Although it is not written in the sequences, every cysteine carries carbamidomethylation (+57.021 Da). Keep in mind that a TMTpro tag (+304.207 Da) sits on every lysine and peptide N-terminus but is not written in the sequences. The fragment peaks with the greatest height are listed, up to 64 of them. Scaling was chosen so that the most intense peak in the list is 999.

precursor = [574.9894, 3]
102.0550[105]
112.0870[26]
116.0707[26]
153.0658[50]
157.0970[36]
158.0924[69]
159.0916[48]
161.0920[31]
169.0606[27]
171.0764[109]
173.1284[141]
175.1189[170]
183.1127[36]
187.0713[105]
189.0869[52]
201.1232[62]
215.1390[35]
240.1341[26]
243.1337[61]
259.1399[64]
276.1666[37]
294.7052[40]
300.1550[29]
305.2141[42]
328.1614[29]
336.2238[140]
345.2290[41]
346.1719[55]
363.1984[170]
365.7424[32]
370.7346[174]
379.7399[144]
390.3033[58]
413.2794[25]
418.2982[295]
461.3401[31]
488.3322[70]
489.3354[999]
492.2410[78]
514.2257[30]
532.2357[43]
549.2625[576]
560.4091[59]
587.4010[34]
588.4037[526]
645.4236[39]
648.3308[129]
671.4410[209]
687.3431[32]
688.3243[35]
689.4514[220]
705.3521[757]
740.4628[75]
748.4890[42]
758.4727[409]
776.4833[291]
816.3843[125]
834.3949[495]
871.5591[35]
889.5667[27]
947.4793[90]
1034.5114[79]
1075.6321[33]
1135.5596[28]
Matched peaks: 175.1189 [y1+], 276.1666 [y2+], 363.1984 [y3+], 492.2410 [y4+], 549.2625 [y5+], 648.3308 [y6+], 705.3521 [y7+], 834.3949 [y8+], 947.4793 [y9+], 1034.5114 [y10+], 1135.5596 [y11+], 418.2982 [b1+], 489.3354 [b2+], 588.4037 [b3+], 689.4514 [b4+], 776.4833 [b5+], 889.5667 [b6+], 1075.6321 [b8+], 158.0924 [y1-NH3+], 259.1399 [y2-NH3+], 346.1719 [y3-NH3+], 532.2357 [y5-NH3+], 687.3431 [y7-H2O+], 688.3243 [y7-NH3+], 816.3843 [y8-H2O+], 671.4410 [b4-H2O+], 758.4727 [b5-H2O+], 871.5591 [b6-H2O+], 390.3033 [a1+], 461.3401 [a2+], 560.4091 [a3+], 748.4890 [a5+], 157.0970 [internal GV], 161.0920 [internal TS-CO], 169.0606 [internal EG-H2O], 171.0764 [internal TS-H2O], 173.1284 [internal VT-CO], 183.1127 [internal VT-H2O], 187.0713 [internal EG], 189.0869 [internal TS], 201.1232 [internal VT], 215.1390 [internal LE-CO], 243.1337 [internal LE], 300.1550 [internal LEG], 102.0550 [Imm-E], 112.0870 [Imm-R-NH3], 305.2141 [tag ion]
Best candidate: LAVTSLEGVGESTR, probability 99%
Calculated mass: 1721.9484 Da; Precursor error: -1.2 ppm; Bond coverage: 13 of 13; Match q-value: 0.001; Organism: Mus musculus; Measured neutral mass: 1721.946 Da

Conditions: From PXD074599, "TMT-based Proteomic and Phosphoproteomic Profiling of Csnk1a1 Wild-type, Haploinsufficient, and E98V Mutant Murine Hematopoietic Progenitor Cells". The sample is from Mus musculus. Sample conditions: material: hematopoietic progenitor cells; extract: total proteome; mixed genotypes: Csnk1a1 wild type, heterozygous floxed, haploinsufficient, E98V mutant; fraction: 28. Digestion was done with trypsin. Fragmentation was carried out by HCD, with Orbitrap Exploris 480 as the instrument.